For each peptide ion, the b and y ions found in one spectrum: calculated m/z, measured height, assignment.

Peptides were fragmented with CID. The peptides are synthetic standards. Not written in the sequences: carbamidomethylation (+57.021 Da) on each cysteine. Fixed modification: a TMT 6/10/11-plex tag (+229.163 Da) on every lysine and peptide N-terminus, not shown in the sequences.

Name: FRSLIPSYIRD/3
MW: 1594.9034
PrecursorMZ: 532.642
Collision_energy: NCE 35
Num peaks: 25
267.173 18 b2^2+
310.690 18 b3^2+
367.232 27 b4^2+
375.693 27 y6^2+
377.239 4 b1
403.230 4 y3
423.774 33 b5^2+
432.235 4 y7^2+
472.300 9 b6^2+
488.777 100 y8^2+
515.816 24 b7^2+
566.293 13 y4
597.348 33 b8^2+
610.343 2 y10^2+
620.372 7 b3
653.325 40 y5
731.940 4 b10^2+
733.456 16 b4
750.378 76 y6
846.540 13 b5
863.462 4 y7
976.546 4 y8
1030.625 2 b7
1063.578 4 y9
1193.688 2 b8

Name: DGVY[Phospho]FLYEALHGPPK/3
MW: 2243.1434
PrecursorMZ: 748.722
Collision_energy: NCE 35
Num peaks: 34
237.168 2 y2^2+
285.694 5 y3^2+
314.205 1 y4^2+
345.197 17 b1
376.276 62 y1
382.734 21 y5^2+
402.219 3 b2
439.276 4 y6^2+
473.328 18 y2
474.795 11 y7^2+
501.287 6 b3
539.316 7 y8^2+
570.381 55 y3
620.848 9 y9^2+
627.403 100 y4
677.390 12 y10^2+
764.462 20 y5
809.381 44 b11^2+
837.892 84 b12^2+
872.439 3 y12^2+
877.546 5 y6
886.418 5 b13^2+
891.385 7 b5
921.973 4 y13^2+
934.945 4 b14^2+
948.583 5 y7
950.484 42 y14^2+
1004.469 24 b6
1077.625 2 y8
1167.532 6 b7
1240.689 1 y9
1296.575 7 b8
1367.612 8 b9
1480.696 18 b10

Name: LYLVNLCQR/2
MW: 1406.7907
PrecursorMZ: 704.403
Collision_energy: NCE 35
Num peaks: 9
288.650 3 y4^2+
303.178 6 y2
343.254 74 b1
463.208 12 y3
506.318 82 b2
533.279 17 y8^2+
576.292 18 y4
619.402 100 b3
690.335 52 y5

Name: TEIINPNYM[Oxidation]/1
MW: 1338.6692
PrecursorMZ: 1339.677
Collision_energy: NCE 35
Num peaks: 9
460.260 16 b2
540.212 4 y4
573.345 23 b3
654.255 3 y5
686.429 41 b4
800.472 100 b5
897.524 6 b6
1011.567 18 b7
1174.631 60 b8

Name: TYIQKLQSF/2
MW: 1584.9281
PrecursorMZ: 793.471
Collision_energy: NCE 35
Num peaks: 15
331.218 10 b1
490.292 2 y6^2+
494.281 17 b2
546.834 46 y7^2+
603.387 50 b6^2+
607.365 19 b3
628.366 27 y8^2+
667.416 100 b7^2+
710.932 73 b8^2+
735.424 15 b4
851.519 17 y5
979.577 22 y6
1092.661 20 y7
1205.766 6 b6
1255.725 18 y8

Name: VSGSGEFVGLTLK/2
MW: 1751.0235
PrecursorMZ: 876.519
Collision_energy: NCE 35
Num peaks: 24
329.239 24 b1
376.276 58 y1
416.271 14 b2
473.292 7 b3
489.360 30 y2
560.324 15 b4
590.407 53 y3
617.346 11 b5
703.492 17 y4
746.388 66 b6
760.513 100 y5
859.581 42 y6
893.457 57 b7
992.525 75 b8
1006.650 52 y7
1049.547 29 b9
1135.692 11 y8
1162.631 38 b10
1192.714 22 y9
1263.678 23 b11
1279.746 12 y10
1336.767 21 y11
1376.762 17 b12
1423.799 64 y12